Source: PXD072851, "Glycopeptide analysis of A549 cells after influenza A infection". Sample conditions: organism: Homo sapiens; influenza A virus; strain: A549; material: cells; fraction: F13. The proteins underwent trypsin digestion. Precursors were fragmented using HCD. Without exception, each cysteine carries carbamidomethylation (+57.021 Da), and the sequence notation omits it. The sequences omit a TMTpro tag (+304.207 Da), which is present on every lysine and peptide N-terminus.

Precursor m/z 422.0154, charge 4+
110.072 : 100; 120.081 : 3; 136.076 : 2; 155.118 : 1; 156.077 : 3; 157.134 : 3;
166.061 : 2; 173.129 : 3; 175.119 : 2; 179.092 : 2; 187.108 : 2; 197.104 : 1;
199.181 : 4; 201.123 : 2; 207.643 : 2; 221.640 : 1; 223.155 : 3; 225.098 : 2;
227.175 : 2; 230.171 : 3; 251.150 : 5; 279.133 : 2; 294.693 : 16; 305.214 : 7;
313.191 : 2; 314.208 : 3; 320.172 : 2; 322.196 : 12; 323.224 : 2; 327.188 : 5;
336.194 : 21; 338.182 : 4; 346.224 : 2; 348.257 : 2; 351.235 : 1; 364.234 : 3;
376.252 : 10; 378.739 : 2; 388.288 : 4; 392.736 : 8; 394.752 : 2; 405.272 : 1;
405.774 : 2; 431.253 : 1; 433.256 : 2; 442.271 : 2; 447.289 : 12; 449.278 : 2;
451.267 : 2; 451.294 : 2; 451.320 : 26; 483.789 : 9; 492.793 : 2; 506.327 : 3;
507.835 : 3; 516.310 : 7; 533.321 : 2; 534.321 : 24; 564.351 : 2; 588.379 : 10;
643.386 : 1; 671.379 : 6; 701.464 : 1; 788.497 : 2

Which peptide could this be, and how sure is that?
AASHLLSIHK - 99%

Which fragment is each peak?
110.072 is imm H, 173.129 is int LS-CO, 197.104 is int SH-CO, 199.181 is int LL-CO, 201.123 is int LS, 223.155 is int HL-CO, 225.098 is int SH, 227.175 is int LL, 251.150 is int HL, 294.693 is y2²⁺, 305.214 is cleaved tag, 314.208 is int LLS, 320.172 is int SHL-H2O, 327.188 is b4-H2O²⁺, 336.194 is b4²⁺, 338.182 is int SHL, 348.257 is a1, 351.235 is y3²⁺, 364.234 is int HLL, 376.252 is b1, 392.736 is b5²⁺, 394.752 is y4²⁺, 447.289 is b2, 449.278 is b6²⁺, 451.267 is int SHLL, 451.294 is y5²⁺, 451.320 is y1, 483.789 is b7-H2O²⁺, 492.793 is b7²⁺, 506.327 is a3, 507.835 is y6²⁺, 516.310 is b3-H2O, 534.321 is b3, 588.379 is y2, 643.386 is a4, 671.379 is b4, 701.464 is y3, 788.497 is y4

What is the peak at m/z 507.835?
Peak m/z 507.835 -> y6²⁺: the last 6 residues (LLSIHK), charge 2+.

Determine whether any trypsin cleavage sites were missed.
None were missed.

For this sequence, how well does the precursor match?
Referenced to the computed m/z of 422.0143, the error is +2.6 ppm.

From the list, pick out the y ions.
y1, y2, y3, y4, y5 and y6.